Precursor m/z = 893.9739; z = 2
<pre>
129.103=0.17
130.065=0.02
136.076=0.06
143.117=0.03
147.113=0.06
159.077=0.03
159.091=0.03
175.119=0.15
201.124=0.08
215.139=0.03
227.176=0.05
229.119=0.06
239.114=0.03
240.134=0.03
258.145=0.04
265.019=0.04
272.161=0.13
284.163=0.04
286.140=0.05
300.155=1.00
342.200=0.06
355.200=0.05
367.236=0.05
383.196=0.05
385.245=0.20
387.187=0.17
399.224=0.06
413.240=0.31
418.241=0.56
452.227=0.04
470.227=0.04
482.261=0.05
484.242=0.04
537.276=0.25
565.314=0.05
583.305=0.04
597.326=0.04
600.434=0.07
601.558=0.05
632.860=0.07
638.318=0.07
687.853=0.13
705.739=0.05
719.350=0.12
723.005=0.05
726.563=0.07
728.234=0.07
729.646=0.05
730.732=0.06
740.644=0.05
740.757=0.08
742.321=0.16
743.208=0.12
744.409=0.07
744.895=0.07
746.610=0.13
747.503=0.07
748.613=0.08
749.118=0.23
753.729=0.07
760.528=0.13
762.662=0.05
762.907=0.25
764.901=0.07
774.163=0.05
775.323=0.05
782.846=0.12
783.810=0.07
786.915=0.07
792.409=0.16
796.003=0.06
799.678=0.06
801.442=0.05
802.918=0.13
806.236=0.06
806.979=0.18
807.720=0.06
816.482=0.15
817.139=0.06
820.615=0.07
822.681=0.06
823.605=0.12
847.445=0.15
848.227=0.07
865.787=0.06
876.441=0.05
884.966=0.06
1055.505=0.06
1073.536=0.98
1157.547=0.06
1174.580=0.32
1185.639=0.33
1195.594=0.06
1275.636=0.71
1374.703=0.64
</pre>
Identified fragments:
| m/z | ion |
|---|---|
| 175.119 | y1 |
| 418.241 | y4 |
| 719.350 | y6 |
| 847.445 | y7 |
| 1073.536 | y9 |
| 537.276 | y9(2+) |
| 1174.580 | y10 |
| 1275.636 | y11 |
| 638.318 | y11(2+) |
| 1374.703 | y12 |
| 687.853 | y12(2+) |
| 300.155 | b3 |
| 413.240 | b4 |
| 1157.547 | y10-17 |
| 159.077 | a2 |
| 272.161 | a3 |
| 385.245 | a4 |
| 884.966 | prec-18(2+) |
| 201.124 | int VT |
| 227.176 | int LI |
| 229.119 | int DL |
| 240.134 | int EK-18 |
| 258.145 | int EK |
| 342.200 | int DLI |
| 355.200 | int PEK |
| 399.224 | int VTTP |
| 159.091 | W immonium |
Top candidate: ADLIVTTPEKWDGVSR
Match probability: 99%
PTMs: none
Molecular formula: C79H127N21O26
Calculated mass: 1785.9261 Da
Precursor mass error: +4.0 ppm
Matched intensity: 54%
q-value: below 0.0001
From protein: Activating signal cointegrator 1 complex subunit 3 (ASCC3, Q8N3C0)
Position in protein: 1421-1436
Observed mass: 1785.933 Da
Order not shown by the fragments: A1-L3, P8-E9, W11-D12, G13-S15

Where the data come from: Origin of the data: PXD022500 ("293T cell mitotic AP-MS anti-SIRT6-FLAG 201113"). Sampled organism(s): Homo sapiens. Sample details: strain: HEK293T; material: cells; treatment: paclitaxel (mitotic arrest); time: mitosis; medium: DMEM with 10% fetal bovine serum; extract: anti-FLAG immunoprecipitation, in-gel digest. Enzymatic digestion was performed using trypsin. Run on Q Exactive HF, fragmented with HCD.